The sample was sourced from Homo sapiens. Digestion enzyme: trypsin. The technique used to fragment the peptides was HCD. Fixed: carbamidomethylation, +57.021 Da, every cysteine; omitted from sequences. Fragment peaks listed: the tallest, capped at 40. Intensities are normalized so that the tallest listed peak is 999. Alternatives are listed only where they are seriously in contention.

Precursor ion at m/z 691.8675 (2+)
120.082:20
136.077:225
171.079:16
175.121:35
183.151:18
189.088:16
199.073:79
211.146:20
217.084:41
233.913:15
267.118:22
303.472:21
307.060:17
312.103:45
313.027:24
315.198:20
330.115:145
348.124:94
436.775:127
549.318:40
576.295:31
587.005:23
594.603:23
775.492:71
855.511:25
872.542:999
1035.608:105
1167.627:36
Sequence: PLHYPLLMNQ(+0.98)R
Estimated probability: 0.35
Lower-ranked matches: PLHYPLLMN(+0.98)QR, probability 0.10; PLHYPILMN(+0.98)QR, probability 0.10
Observed mass: 1381.720 Da
Fragment annotation (best match):
175.121	y1 +R
211.146	b2 +PL
183.151	a2
136.077	immonium Y